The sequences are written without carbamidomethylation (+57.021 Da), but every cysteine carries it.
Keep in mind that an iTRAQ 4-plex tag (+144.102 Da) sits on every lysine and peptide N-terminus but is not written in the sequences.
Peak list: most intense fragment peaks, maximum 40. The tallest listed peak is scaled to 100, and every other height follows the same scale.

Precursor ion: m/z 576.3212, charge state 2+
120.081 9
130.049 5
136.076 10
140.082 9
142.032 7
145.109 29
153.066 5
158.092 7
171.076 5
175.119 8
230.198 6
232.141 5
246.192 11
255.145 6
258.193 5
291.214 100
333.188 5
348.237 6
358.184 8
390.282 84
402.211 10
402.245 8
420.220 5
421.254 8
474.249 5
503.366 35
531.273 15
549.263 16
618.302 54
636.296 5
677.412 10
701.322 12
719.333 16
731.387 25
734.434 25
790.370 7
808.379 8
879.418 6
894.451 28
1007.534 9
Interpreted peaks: 175.119 y1 +R, 474.249 y4 +MAP, 531.273 y5 +G, 618.302 y6 +S, 731.387 y7 +I, 894.451 y8 +Y, 258.193 b1 +I, 421.254 b2 +Y, 158.092 y1-NH3, 255.145 y2-NH3, 230.198 a1, 136.076 imm. Y, 145.109 intact tag
Assignment: IYISGMAPR
Assignment confidence: 0.90
Alternatives: LYMPDPK (0.05)
Modified residues: only the fixed ones | Formula: C49[13C]3H86N13[15N]O13S | Bonds covered: 6 of 8 | Precursor neutral mass: 1150.628 Da | Residues the ladder does not order: M6-P8

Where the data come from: The sample was sourced from Homo sapiens. The digest was prepared with trypsin. MS instrument: LTQ Orbitrap | fragmentation: HCD.